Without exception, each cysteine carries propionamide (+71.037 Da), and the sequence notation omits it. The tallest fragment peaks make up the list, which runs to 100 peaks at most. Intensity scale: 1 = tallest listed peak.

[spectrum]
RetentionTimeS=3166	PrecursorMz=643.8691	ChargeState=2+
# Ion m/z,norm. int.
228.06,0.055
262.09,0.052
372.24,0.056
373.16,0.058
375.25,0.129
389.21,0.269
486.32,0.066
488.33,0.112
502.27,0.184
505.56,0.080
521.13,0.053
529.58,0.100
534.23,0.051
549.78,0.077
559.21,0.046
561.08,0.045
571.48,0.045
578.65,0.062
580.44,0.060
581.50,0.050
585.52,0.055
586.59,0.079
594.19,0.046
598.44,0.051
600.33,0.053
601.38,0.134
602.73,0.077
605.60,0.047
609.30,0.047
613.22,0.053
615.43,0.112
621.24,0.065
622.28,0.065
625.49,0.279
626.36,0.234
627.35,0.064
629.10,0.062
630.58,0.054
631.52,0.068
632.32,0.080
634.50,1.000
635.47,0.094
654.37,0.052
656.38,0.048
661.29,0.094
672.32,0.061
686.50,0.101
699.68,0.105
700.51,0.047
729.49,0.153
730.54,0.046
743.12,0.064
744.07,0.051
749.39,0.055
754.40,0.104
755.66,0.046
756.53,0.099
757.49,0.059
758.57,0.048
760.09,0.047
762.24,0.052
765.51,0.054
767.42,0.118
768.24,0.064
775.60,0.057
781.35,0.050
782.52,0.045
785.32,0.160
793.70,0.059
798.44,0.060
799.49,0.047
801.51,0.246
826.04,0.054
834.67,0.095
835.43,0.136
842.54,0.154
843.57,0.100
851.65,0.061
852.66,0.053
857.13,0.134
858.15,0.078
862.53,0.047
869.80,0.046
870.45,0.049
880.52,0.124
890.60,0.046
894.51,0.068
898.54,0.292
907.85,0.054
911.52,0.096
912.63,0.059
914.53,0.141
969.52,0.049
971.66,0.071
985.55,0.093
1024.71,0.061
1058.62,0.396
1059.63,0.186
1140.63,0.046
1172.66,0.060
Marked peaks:
389.21  y3+ +NQK
502.27  y4+ +I
615.43  y5+ +I
686.50  y6+ +A
801.51  y7+ +D
914.53  y8+ +L
985.55  y9+ +A
373.16  b4+
486.32  b5+ +L
601.38  b6+ +D
672.32  b7+ +A
785.32  b8+ +I
898.54  b9+ +I
1140.63  b11+ +NQ
372.24  y3-NH3+
654.37  b7-H2O+
767.42  b8-H2O+
880.52  b9-H2O+
634.50  prec-H2O++
768.24  b8-H2O+ M+1
Proposed peptides:
  STIALDAIINQK (prob. 0.99)
Chemical formula: C56H99N15O19
Mass error: -0.4 ppm
Explained intensity: 35%
Backbone bonds with an ion: 8 of 11
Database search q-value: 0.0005
Neutral mass: 1285.724 Da

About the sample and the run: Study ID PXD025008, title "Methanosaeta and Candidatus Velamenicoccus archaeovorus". The sample: run type: fraction series; organism: Methanosaeta and Candidatus Velamenicoccus archaeovorus (enrichment culture); material: cells; medium: methanogenic medium with limonene as carbon source; extract: 10 000 S pellet (10kS cells); fraction: gel slice 02. Cleavage enzyme: trypsin. The peptide ions were fragmented by CID; the mass spectrometer was LTQ Orbitrap Velos. Low-resolution MS/MS; allow 0.5 m/z on fragment masses.